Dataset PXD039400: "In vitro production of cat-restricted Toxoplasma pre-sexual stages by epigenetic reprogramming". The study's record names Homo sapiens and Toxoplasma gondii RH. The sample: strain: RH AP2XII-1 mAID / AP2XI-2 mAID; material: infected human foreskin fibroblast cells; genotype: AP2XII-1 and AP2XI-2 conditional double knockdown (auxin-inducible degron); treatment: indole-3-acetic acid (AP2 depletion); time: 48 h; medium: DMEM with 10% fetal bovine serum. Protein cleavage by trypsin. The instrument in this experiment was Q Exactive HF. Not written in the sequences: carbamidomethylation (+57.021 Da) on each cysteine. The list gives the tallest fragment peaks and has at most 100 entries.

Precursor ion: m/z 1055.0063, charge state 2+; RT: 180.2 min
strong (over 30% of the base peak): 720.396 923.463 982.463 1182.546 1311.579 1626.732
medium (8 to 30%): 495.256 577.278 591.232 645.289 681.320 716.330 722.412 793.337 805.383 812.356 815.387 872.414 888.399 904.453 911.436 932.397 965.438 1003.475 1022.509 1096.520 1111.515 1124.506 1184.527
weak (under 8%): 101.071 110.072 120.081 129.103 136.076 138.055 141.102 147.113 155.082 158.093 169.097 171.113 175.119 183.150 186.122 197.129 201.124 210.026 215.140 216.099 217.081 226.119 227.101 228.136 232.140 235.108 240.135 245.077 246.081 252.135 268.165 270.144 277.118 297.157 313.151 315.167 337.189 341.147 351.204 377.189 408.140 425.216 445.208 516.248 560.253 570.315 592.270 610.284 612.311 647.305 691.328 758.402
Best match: VSQPAPAFEAEAVMADGSFGK [99%]
Mods: none
Calculated monoisotopic mass: 2107.9885 Da
Share of listed intensity explained: 50%
Source protein: Peroxiredoxin (BN1205_006520, A0A0F7V741)
Neutral mass: 2107.998 Da
Order not shown by the fragments: V1-Q3, P4-A5, P6-F8, G17-S18, F19-G20
Fragment matches:
y1 147.113
y3 351.204
y5 495.256
y6 610.284
y7 681.320
y8 812.356
y9 911.436
y10 982.463
y11 1111.515
y12 1182.546
y13 1311.579
y16 1626.732
b3 315.167
y1-H2O 129.103
y2-H2O 186.122
y6-H2O 592.270
y10-NH3 965.438
y13-H2O^2 647.305
b2-H2O 169.097
b3-H2O 297.157
int AV 171.113
int SQ 216.099
int QP 226.119
int SF 235.108
int APA 240.135
int FE 277.118
int SQP 313.151
int PAPA 337.189
int PAFE 445.208
int PAFEA 516.248
int PAFEAE 645.289
Q immonium 101.071
F immonium 120.081